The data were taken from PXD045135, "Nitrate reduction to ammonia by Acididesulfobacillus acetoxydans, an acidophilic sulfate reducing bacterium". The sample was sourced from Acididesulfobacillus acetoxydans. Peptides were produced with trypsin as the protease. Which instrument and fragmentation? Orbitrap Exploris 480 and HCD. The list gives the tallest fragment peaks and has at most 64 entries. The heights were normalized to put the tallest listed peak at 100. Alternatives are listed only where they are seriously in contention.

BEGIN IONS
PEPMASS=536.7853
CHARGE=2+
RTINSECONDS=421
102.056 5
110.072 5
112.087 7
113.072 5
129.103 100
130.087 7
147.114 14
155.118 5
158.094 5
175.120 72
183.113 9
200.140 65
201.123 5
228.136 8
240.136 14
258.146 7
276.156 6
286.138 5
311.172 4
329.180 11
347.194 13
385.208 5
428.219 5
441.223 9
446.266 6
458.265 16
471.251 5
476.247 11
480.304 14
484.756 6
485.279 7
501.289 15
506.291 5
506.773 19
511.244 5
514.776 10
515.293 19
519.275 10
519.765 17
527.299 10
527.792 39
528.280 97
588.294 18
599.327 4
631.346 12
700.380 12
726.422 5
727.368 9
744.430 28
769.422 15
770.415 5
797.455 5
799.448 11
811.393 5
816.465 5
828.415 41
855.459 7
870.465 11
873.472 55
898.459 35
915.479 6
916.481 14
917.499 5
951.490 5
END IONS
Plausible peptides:
* NITRFHER, probability 90%
PTMs: none; Chemical formula: C46H73N17O13; Monoisotopic mass: 1071.5574 Da; Share of listed intensity explained: 47%; Backbone bonds with an ion: 6 of 7; Source protein: Histidinol dehydrogenase (hisD, A0A8S0X6C4); Residues whose order the peaks leave open: N1-I2
Peak labels: 175.120 [y1] | 441.223 [y3] | 588.294 [y4] | 228.136 [b2] | 329.180 [b3] | 485.279 [b4] | 769.422 [b6] | 385.208 [b6^2] | 898.459 [b7] | 158.094 [y1-NH3] | 286.138 [y4-NH3^2] | 727.368 [y5-NH3] | 828.415 [y6-NH3] | 471.251 [y7-NH3^2] | 311.172 [b3-H2O] | 200.140 [a2] | 870.465 [a7] | 527.792 [prec-H2O^2] | 528.280 [prec-NH3^2] | 102.056 [E immonium] | 110.072 [H immonium] | 112.087 [R-NH3 immonium]
Likely interfering peptide: AKELNAVAEK (2+), giving 147.114 [y1] | 276.156 [y2] | 347.194 [y3] | 446.266 [y4] | 631.346 [y6] | 726.422 [b7] | 744.430 [y7] | 797.455 [b8] | 873.472 [y8]